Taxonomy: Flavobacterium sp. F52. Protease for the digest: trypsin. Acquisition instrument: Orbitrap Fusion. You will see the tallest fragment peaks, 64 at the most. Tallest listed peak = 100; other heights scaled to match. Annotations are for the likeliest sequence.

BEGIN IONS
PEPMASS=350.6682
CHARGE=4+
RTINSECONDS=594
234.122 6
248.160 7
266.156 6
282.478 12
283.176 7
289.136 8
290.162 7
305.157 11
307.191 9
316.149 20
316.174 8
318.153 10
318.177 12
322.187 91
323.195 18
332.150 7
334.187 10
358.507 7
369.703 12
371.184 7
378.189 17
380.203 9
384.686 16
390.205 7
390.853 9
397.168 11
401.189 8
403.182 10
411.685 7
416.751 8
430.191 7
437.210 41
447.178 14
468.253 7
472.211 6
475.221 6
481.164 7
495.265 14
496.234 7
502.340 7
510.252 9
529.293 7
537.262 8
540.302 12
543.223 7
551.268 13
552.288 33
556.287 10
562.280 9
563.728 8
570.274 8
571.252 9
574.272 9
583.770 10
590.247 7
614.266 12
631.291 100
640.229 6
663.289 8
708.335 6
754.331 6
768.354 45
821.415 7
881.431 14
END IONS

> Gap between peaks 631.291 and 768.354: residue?
The gap amounts to 137.063; the matching residue is histidine (H) at residue mass 137.059.

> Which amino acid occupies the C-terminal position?
That is arginine (R).

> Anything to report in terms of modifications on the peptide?
Yes; oxidation on M3.

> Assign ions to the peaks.
322.187 [y2 +FR], 437.210 [y3 +D], 574.272 [y4 +H], 631.291 [y5 +G], 316.149 [y5(2+)], 768.354 [y6 +H], 384.686 [y6(2+)], 881.431 [y7 +L], 305.157 [y2-NH3], 614.266 [y5-NH3], 318.153 [b3-CH4SO]

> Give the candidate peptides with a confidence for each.
HPM(+15.99)HLHGHDFR
Est. probability: 0.90
Could also be: none